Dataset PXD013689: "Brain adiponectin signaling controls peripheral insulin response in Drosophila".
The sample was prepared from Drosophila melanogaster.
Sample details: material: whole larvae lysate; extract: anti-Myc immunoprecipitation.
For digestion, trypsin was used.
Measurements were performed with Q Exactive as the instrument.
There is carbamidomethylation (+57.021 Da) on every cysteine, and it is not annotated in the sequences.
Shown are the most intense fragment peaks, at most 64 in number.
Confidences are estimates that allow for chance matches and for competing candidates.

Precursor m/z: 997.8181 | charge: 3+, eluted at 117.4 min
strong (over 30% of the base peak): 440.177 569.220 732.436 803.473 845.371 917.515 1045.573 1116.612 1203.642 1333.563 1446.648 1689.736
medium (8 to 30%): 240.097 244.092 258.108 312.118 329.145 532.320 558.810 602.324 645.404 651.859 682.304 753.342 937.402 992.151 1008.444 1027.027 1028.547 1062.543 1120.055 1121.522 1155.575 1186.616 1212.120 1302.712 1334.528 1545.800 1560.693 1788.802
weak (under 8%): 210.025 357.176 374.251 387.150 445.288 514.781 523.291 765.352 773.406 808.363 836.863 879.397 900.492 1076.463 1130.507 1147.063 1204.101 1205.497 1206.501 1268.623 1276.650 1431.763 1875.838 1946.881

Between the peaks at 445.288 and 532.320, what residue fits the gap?
The interval measures 87.032 and matches serine (S), residue mass 87.032.

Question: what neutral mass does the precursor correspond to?
A neutral mass of 2990.432 Da follows from (m/z − 1.00728) × 3.

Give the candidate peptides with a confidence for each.
(pyro)-QAEQELADAHEQLNEVSAQNASISAAKR
Estimated probability: 0.99

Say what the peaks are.
240.097 → int(EQ-H2O)
244.092 → int(NE)
258.108 → int(EQ)
312.118 → b3+
329.145 → int(AEQ)
357.176 → int(LNE)
374.251 → y3+
387.150 → int(EQE)
440.177 → b4+
445.288 → y4+
514.781 → y10-NH3++
523.291 → y10++
532.320 → y5+
558.810 → y11++
569.220 → b5+
602.324 → y12++
645.404 → y6+
651.859 → y13++
682.304 → b6+
732.436 → y7+
753.342 → b7+
773.406 → y15++
803.473 → y8+
836.863 → b15-NH3++
845.371 → b15++
900.492 → y9-NH3+
917.515 → y9+
992.151 → precursor-NH3+++
1027.027 → y19++
1028.547 → y10-NH3+
1045.573 → y10+
1062.543 → y20++
1076.463 → b10+
1116.612 → y11+
1120.055 → y21++
1130.507 → b21++
1147.063 → y22-NH3++
1155.575 → y22++
1186.616 → y12-NH3+
1203.642 → y12+
1205.497 → b11+
1206.501 → b11+ 13C
1212.120 → y23++
1276.650 → y24++
1302.712 → y13+
1333.563 → b12+
1431.763 → y14+
1446.648 → b13+
1545.800 → y15+
1560.693 → b14+
1689.736 → b15+
1788.802 → b16+
1875.838 → b17+
1946.881 → b18+

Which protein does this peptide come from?
Myosin heavy chain, muscle (Mhc, P05661), residues 1700 to 1727; the same sequence is also encoded elsewhere (other genes: 1).

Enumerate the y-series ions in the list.
y3, y4, y5, y6, y7, y8, y9, y10, y11, y12, y13, y14, y15, y19, y20, y21, y22, y23 and y24.

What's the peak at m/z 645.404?
The signal at m/z 645.404 corresponds to y6+, namely the last 6 residues (ISAAKR), charge 1+.